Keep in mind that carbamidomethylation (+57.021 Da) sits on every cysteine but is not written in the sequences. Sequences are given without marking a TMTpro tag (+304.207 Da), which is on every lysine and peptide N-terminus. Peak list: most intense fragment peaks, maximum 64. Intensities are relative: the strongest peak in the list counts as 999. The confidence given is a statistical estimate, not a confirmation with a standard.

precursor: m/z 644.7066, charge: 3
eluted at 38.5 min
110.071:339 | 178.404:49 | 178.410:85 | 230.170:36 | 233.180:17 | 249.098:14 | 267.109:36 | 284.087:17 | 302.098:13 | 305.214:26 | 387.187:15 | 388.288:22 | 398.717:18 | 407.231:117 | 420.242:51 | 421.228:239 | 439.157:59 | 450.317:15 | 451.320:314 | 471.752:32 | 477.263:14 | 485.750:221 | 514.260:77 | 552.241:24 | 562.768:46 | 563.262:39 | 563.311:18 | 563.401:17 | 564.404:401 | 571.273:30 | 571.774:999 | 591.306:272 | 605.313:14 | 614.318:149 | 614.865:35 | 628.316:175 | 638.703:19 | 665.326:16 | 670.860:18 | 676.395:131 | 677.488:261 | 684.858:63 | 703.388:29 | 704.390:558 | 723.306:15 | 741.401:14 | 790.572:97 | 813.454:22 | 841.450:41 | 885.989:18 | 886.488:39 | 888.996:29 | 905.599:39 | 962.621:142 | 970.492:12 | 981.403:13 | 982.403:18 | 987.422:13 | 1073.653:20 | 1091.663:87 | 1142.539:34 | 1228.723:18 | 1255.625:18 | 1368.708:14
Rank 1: DGNLHEGDIILK [confident]
PTMs: only the fixed ones | Calculated monoisotopic mass: 1931.0973 Da | Mass error: +0.3 ppm | Backbone bonds with an ion: 11 of 11 | Protein: Tight junction protein 2 (TJP2, Q9UDY2) | Residues: 341-352 | Observed mass: 1931.098 Da | Order not fixed by the main ion series: none
Assigned peaks: 451.320 y_1 | 564.404 y_2 | 677.488 y_3 | 790.572 y_4 | 905.599 y_5 | 962.621 y_6 | 1091.663 y_7 | 1228.723 y_8 | 614.865 y_8^2 | 420.242 b_1 | 477.263 b_2 | 591.306 b_3 | 704.390 b_4 | 841.450 b_5 | 421.228 b_5^2 | 970.492 b_6 | 485.750 b_6^2 | 514.260 b_7^2 | 1142.539 b_8 | 571.774 b_8^2 | 1255.625 b_9 | 628.316 b_9^2 | 1368.708 b_10 | 684.858 b_10^2 | 741.401 b_11^2 | 1073.653 y_7-H2O | 562.768 b_8-H2O^2 | 563.262 b_8-NH3^2 | 563.311 a_3 | 676.395 a_4 | 813.454 a_5 | 638.703 parent-H2O^3 | 249.098 internal-HE-H2O | 267.109 internal-HE | 284.087 internal-EGD-H2O | 302.098 internal-EGD | 439.157 internal-HEGD | 110.071 immonium H | 305.214 tag ion

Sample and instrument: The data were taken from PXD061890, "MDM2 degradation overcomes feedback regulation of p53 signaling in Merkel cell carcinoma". The sample was obtained from Homo sapiens. Proteins were digested with trypsin. Note that the data were acquired on Orbitrap Fusion Lumos with HCD fragmentation.